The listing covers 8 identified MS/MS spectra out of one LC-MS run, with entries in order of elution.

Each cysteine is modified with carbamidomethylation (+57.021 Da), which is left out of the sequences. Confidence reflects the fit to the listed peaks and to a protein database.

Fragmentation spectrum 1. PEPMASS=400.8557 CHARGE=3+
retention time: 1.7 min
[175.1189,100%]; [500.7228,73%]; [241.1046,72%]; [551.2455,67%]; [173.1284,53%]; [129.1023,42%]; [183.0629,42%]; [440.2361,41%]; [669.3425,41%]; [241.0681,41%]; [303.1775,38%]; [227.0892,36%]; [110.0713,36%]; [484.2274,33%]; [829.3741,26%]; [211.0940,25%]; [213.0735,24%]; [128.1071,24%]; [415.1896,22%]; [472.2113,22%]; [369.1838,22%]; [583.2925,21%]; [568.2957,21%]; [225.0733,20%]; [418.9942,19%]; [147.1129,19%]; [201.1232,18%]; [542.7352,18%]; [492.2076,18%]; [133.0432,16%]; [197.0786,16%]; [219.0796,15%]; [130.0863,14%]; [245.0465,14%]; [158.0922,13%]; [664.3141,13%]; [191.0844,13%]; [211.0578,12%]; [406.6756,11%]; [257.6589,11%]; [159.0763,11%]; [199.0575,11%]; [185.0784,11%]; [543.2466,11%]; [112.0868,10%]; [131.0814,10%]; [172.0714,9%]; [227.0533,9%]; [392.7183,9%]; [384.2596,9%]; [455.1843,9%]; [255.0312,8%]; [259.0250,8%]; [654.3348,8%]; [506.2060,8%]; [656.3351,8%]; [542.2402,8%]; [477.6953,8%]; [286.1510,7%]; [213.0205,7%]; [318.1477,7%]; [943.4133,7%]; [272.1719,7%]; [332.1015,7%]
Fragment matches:
ion	m/z
y1	175.1189
y2	303.1775
y3	440.2361
y4	568.2957
y5	669.3425
y6	829.3741
y6²⁺	415.1896
y7	943.4133
y7²⁺	472.2113
y8²⁺	500.7228
y9²⁺	551.2455
b2	201.1232
y1-NH3	158.0922
y2-NH3	286.1510
y6-NH3²⁺	406.6756
y8-NH3²⁺	492.2076
y9-H2O²⁺	542.2402
y9-NH3²⁺	542.7352
a2	173.1284
int(TG-CO)	131.0814
int(TG)	159.0763
int(GN)	172.0714
int(GNC)	332.1015
immonium H	110.0713
immonium R-NH3	112.0868
immonium C(cam)	133.0432
Candidates:
1. VTGNCTQHQR	99%
Elemental formula: C46H77N19O17S
Error: -1.1 ppm
Matched intensity: 51%
Bonds covered: 9 of 9
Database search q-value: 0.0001

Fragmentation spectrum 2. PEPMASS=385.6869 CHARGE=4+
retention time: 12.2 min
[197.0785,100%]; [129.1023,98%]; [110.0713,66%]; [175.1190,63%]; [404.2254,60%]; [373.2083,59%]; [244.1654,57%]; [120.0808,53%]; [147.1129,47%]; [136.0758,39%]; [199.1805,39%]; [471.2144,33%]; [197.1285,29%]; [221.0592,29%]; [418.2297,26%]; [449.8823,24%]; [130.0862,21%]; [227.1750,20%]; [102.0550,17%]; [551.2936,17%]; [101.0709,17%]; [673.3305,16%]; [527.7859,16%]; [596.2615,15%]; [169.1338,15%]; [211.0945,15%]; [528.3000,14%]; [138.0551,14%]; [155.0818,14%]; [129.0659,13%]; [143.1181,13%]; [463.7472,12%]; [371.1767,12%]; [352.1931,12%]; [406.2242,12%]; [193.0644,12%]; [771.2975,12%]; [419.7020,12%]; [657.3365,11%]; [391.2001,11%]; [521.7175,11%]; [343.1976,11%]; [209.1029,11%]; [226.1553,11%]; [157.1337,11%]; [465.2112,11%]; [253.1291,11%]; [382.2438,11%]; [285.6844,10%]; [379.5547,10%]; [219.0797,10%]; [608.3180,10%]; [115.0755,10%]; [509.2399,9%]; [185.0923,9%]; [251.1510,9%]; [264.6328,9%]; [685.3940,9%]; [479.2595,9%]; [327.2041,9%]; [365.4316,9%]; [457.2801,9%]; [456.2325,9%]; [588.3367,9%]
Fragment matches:
ion	m/z
y1	147.1129
y2	244.1654
y3	391.2001
y4²⁺	264.6328
y11³⁺	471.2144
b2	226.1553
b11³⁺	465.2112
y1-H2O	129.1023
y1-NH3	130.0862
y3-CH4SO	327.2041
int(PDHYEE)	771.2975
immonium E	102.0550
immonium H	110.0713
immonium Y	136.0758
Candidates:
1. KPDHYEEIHM(ox)PK	99%
Elemental formula: C68H102N18O21S
Error: -0.2 ppm
Matched intensity: 31%
Bonds covered: 6 of 11
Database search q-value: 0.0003

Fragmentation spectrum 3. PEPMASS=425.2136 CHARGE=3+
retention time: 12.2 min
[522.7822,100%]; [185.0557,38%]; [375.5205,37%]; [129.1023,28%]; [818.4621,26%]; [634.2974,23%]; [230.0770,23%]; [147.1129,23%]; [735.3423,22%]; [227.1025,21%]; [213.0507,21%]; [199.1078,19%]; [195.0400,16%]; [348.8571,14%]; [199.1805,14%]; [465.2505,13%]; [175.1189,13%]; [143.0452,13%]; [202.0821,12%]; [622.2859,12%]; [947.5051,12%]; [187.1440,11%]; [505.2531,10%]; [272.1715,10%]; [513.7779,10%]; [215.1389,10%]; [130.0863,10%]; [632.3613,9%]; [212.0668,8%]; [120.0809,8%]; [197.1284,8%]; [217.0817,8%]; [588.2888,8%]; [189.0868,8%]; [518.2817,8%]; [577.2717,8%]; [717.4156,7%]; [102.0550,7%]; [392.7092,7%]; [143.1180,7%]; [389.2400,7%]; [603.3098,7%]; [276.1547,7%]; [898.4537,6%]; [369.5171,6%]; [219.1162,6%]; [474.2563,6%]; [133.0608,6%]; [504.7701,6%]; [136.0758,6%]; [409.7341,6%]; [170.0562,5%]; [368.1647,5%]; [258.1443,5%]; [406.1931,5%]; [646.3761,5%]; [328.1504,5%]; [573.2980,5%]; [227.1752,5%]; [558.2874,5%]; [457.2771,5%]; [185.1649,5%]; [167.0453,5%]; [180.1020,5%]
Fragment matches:
ion	m/z
y1	147.1129
y2	276.1547
y3	389.2400
y4	518.2817
y5	646.3761
y6	717.4156
y7	818.4621
y7²⁺	409.7341
y8	947.5051
y8²⁺	474.2563
y9²⁺	522.7822
y9³⁺	348.8571
b2	230.0770
y1-H2O	129.1023
y1-NH3	130.0863
y2-H2O	258.1443
y8-H2O²⁺	465.2505
y9-H2O²⁺	513.7779
b2-H2O	212.0668
b2-NH3	213.0507
a2	202.0821
int(PET)	328.1504
immonium E	102.0550
Candidates:
1. DNPETAKEIEK	99%
Elemental formula: C53H88N14O22
Error: -0.6 ppm
Matched intensity: 46%
Bonds covered: 9 of 10
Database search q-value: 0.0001

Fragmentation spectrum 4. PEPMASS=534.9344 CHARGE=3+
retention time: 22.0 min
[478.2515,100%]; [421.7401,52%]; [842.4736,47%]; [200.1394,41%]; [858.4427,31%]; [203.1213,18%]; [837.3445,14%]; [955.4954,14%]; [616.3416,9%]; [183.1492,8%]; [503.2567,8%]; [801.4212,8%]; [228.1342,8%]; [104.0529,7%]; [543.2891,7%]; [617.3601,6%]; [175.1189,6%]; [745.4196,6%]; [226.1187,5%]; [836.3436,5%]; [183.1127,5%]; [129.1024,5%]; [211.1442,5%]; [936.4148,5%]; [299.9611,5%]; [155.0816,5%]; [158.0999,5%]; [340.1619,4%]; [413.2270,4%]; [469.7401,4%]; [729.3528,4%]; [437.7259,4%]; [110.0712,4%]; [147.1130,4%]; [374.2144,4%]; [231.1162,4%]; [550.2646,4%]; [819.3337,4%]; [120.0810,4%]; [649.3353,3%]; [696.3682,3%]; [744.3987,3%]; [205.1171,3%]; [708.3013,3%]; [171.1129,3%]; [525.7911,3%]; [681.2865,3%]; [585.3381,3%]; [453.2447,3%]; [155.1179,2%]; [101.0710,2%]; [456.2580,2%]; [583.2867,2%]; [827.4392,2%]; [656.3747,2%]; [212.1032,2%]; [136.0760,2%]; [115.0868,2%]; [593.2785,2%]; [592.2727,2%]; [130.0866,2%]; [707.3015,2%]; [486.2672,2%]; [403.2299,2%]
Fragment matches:
ion	m/z
y1	175.1189
y3	403.2299
y4	550.2646
y5	649.3353
y7²⁺	437.7259
b7	729.3528
y4-CH4SO	486.2672
y5-CH4SO	585.3381
b11-NH3²⁺	592.2727
immonium Q	101.0710
immonium M	104.0529
Candidates:
1. SKNNGIDPQVM(ox)VER	90%
Elemental formula: C65H111N21O24S
Error: -1.1 ppm
Matched intensity: 7%
Bonds covered: 5 of 13
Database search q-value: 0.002
Apparently also in the isolation window: NIPQANTALK [z=2] - y1 147.1130, b2 228.1342, b4 453.2447, y6 617.3601, y7 745.4196, y8 842.4736

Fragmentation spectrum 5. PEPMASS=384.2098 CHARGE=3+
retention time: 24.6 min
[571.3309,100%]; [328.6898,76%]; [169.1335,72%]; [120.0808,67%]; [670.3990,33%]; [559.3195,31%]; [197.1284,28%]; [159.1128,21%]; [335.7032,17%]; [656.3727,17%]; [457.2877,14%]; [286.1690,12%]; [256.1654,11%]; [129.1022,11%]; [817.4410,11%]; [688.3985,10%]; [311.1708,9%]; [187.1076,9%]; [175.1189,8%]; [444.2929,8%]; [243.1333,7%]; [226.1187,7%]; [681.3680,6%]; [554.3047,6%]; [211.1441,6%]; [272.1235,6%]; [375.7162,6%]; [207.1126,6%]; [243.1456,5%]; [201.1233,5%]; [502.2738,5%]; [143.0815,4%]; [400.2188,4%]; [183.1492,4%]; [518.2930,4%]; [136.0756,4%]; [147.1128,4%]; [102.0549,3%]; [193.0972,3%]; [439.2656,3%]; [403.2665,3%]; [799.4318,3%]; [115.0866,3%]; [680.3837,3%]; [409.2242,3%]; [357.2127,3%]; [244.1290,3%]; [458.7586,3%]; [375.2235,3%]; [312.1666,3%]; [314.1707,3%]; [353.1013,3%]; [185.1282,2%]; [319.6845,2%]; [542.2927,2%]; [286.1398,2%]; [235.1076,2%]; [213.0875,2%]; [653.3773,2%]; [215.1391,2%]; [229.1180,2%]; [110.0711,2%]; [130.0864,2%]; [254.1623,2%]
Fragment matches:
ion	m/z
y1	147.1128
y3	403.2665
y4	518.2930
y6	688.3985
y7	817.4410
y7²⁺	409.2242
y8²⁺	458.7586
y9²⁺	502.2738
b2	235.1076
y1-H2O	129.1022
y1-NH3	130.0864
y7-H2O	799.4318
y7-H2O²⁺	400.2188
a2	207.1126
int(VEG)	286.1398
int(IDK)	357.2127
immonium E	102.0549
immonium F	120.0808
Candidates:
1. FSVEGIDKQK	99%
Elemental formula: C51H83N13O17
Error: +4.0 ppm
Matched intensity: 20%
Bonds covered: 7 of 9
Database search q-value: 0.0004

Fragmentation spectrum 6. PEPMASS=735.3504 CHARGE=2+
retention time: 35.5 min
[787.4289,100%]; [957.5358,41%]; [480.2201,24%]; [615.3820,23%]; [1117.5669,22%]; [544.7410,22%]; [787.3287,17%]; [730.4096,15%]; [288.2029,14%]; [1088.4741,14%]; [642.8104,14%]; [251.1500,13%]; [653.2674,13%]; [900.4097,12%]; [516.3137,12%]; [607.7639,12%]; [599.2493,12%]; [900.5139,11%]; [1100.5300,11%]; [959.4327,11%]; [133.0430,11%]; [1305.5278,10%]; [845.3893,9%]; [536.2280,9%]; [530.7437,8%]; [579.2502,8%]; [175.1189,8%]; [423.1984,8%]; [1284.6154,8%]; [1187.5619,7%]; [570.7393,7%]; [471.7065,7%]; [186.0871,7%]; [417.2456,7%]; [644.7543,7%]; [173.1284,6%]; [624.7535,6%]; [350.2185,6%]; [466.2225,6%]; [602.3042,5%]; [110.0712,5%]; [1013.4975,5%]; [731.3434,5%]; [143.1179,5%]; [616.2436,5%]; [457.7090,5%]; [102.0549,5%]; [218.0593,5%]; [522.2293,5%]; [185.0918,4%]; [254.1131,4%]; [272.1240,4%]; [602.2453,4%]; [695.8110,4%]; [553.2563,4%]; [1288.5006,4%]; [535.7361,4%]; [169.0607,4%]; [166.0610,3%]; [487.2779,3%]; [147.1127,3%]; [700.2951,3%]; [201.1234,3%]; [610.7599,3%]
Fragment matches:
ion	m/z
y1	147.1127
y4	599.2493
y5	700.2951
y6	787.3287
y7	900.4097
y8	1013.4975
y9	1100.5300
y10	1187.5619
y11	1284.6154
y11²⁺	642.8104
b2	186.0871
b2-NH3	169.0607
b6-NH3	553.2563
immonium E	102.0549
immonium C(cam)	133.0430
Candidates:
1. ANPSSLLSTCYEK	99%
Elemental formula: C62H100N16O23S
Error: -0.4 ppm
Matched intensity: 18%
Bonds covered: 9 of 12
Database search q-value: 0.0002
Apparently also in the isolation window: LHVHDENNECGIGDVVEIR [z=3] - y1 175.1189, b2 251.1500, y2 288.2029, b3 350.2185, y3 417.2456, b4 487.2779, y4 516.3137, b5 602.3042, y5 615.3820, y6 730.4096, b6 731.3434, y7 787.4289, b7 845.3893, y8 900.5139, y9 957.5358, b8 959.4327, b9 1088.4741, y10 1117.5669, b11 1305.5278

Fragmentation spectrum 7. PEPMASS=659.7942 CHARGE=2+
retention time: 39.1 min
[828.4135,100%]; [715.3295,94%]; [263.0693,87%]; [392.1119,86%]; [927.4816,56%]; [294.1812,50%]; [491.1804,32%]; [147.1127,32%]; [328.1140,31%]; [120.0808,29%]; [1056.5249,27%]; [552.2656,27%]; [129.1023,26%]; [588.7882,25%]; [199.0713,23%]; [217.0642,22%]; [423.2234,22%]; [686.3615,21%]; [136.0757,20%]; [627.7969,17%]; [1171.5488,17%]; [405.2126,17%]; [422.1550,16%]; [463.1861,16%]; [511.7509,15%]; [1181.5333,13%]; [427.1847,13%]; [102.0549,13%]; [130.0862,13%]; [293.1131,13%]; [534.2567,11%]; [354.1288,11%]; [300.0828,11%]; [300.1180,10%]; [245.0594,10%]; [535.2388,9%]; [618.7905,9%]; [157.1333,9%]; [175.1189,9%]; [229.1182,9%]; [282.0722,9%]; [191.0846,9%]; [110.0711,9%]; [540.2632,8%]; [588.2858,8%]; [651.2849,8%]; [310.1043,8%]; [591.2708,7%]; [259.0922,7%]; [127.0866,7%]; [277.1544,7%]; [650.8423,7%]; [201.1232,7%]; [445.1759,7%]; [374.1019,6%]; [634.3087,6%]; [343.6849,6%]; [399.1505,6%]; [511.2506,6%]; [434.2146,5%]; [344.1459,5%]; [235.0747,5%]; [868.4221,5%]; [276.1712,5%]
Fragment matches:
ion	m/z
y1	147.1127
y2	294.1812
y3	423.2234
y4	552.2656
y5	715.3295
y6	828.4135
y7	927.4816
y8	1056.5249
y9	1171.5488
b2	263.0693
b3	392.1119
b4	491.1804
y1-H2O	129.1023
y1-NH3	130.0862
y2-H2O	276.1712
y2-NH3	277.1544
y3-H2O	405.2126
y4-H2O	534.2567
y4-NH3	535.2388
b2-CH4SO	199.0713
b2-H2O	245.0594
b3-CH4SO	328.1140
b3-H2O	374.1019
b4-CH4SO	427.1847
b5-CH4SO	540.2632
a2	235.0747
a4	463.1861
precursor-CH4SO²⁺	627.7969
precursor-NH3²⁺	651.2849
int(EV-CO)	201.1232
int(EV)	229.1182
int(EE)	259.0922
int(YE)	293.1131
int(DEV)	344.1459
int(YEE)	422.1550
immonium E	102.0549
immonium F	120.0808
immonium Y	136.0757
Candidates:
1. M(ox)DEVIYEEFK	99%
Elemental formula: C59H87N11O21S
Error: -4.6 ppm
Matched intensity: 79%
Bonds covered: 9 of 9
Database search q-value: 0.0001

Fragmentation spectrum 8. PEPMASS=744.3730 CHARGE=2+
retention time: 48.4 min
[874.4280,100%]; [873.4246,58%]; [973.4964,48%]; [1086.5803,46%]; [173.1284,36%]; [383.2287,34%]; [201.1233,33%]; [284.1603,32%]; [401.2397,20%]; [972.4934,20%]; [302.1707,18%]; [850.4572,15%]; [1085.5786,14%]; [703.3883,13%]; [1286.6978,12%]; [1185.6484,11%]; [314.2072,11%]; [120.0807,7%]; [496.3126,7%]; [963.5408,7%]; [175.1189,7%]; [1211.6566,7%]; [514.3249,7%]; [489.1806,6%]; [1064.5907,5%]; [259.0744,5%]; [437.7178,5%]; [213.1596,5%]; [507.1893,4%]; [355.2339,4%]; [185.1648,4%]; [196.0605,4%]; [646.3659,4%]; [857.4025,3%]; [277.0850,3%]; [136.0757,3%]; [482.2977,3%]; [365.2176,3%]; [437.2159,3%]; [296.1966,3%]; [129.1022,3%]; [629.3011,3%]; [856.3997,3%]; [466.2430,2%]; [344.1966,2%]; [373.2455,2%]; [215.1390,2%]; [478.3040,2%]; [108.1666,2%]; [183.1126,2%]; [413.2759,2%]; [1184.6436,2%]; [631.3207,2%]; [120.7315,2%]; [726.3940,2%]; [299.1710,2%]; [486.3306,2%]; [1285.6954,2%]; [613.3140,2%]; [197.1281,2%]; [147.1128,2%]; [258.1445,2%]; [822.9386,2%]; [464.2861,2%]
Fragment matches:
ion	m/z
y1	175.1189
y5	646.3659
y6	703.3883
y7	850.4572
y8	963.5408
y9	1064.5907
y10	1211.6566
b2	277.0850
b2-H2O	259.0744
b4-H2O	507.1893
immonium F	120.0807
Candidates:
1. EM(ox)FTLFGPQFVR	90%
Elemental formula: C70H102N16O18S
Error: +2.4 ppm
Matched intensity: 11%
Bonds covered: 7 of 11
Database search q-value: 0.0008
Apparently also in the isolation window: SITVIVPFYGYAR [z=2] - b2 201.1233, b3 302.1707, b4 401.2397, y4 466.2430, b5 514.3249, y5 629.3011, y7 873.4246, y8 972.4934, y9 1085.5786, y10 1184.6436, y11 1285.6954

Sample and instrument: The digestion used trypsin. Instrument: Orbitrap Exploris 480 (fragmentation by HCD).